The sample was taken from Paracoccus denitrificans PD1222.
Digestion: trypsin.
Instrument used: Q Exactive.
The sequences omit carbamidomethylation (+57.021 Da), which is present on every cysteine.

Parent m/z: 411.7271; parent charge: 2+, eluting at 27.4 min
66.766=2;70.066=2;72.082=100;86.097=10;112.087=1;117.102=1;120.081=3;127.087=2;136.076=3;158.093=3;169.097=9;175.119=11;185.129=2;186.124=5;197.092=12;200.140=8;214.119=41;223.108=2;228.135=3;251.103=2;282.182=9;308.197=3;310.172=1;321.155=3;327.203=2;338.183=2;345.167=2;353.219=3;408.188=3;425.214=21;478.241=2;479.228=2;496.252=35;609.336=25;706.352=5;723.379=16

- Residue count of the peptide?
  7 amino acid residues.

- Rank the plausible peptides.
  VNIASYR, almost certain

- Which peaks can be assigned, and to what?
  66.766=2 unknown;70.066=2 unknown;72.082=100 imm. V;86.097=10 imm. L/I;112.087=1 imm. R-NH3;117.102=1 unknown;120.081=3 unknown;127.087=2 unknown;136.076=3 imm. Y;158.093=3 y1-NH3;169.097=9 unknown;175.119=11 y1;185.129=2 IA internal;186.124=5 a2;197.092=12 b2-NH3;200.140=8 NI-CO internal;214.119=41 b2;223.108=2 SY-CO internal;228.135=3 NI internal;251.103=2 SY internal;282.182=9 unknown;308.197=3 unknown;310.172=1 unknown;321.155=3 y2-NH3;327.203=2 b3;338.183=2 y2;345.167=2 unknown;353.219=3 unknown;408.188=3 y3-NH3;425.214=21 y3;478.241=2 y4-H2O;479.228=2 y4-NH3;496.252=35 y4;609.336=25 y5;706.352=5 y6-NH3;723.379=16 y6

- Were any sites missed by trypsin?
  The peptide contains none.

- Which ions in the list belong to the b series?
  b2 and b3.

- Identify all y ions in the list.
  y1, y2, y3, y4, y5 and y6.

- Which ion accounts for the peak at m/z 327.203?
  That's b3 at m/z 327.203, in other words the first 3 residues (VNI), charge 1+.